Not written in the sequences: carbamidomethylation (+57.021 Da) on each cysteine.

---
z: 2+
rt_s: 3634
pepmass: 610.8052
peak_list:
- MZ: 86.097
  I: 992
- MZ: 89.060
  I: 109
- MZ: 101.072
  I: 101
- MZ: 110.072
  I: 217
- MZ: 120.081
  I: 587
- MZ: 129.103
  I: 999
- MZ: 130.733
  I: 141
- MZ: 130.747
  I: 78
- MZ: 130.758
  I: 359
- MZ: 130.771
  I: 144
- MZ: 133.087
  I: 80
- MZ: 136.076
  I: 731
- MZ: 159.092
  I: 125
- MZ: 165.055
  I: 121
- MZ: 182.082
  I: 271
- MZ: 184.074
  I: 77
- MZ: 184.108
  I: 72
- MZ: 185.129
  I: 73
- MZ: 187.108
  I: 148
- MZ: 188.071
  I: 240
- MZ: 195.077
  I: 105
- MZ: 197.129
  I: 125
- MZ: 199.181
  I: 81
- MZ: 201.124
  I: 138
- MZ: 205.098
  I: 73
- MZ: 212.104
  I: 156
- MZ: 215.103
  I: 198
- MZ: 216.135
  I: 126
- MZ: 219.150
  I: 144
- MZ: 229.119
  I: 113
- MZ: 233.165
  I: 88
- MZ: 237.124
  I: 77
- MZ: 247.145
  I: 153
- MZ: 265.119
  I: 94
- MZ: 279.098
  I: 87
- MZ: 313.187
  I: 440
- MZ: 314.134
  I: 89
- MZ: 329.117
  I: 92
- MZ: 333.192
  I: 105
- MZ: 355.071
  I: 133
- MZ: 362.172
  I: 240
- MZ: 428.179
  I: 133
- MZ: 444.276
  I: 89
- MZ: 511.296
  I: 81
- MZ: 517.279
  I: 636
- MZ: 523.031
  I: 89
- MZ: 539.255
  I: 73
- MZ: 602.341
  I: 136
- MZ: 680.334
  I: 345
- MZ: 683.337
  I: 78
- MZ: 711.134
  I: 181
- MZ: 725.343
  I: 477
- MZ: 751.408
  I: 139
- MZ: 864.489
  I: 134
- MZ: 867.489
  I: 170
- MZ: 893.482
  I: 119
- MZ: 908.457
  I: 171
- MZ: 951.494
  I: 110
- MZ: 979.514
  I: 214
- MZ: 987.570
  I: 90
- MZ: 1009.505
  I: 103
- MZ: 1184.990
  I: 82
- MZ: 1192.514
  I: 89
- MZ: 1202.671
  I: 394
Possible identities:
* NPTDIYPSKW [90%]
PTMs: none; Formula: C57H81N13O17; Mass error: +7.0 ppm; Share of listed intensity explained: 31%; Measured neutral mass: 1219.596 Da; Residues whose order the peaks leave open: N1-P2, I5-Y6, P7-S8
Peak assignments: 205.098 y(1), 333.192 y(2), 517.279 y(4), 908.457 y(7), 1009.505 y(8), 212.104 b(2), 428.179 b(4), 195.077 b(2)-NH3, 184.108 a(2), 313.187 internal-PSK, 314.134 internal-PTD, 86.097 immonium L/I, 136.076 immonium Y, 159.092 immonium W

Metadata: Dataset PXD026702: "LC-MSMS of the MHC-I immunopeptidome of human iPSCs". Sampled organism(s): Homo sapiens. The study profiles MHC class I-presented peptides of human induced pluripotent stem cells to find pluripotency-associated peptides that could serve as shared tumor-specific antigens. Three iPSC lines were analysed either untreated or after interferon gamma treatment to raise MHC-I levels, each in two technical injections. Protease: none. Instrument for these spectra: Q Exactive HF.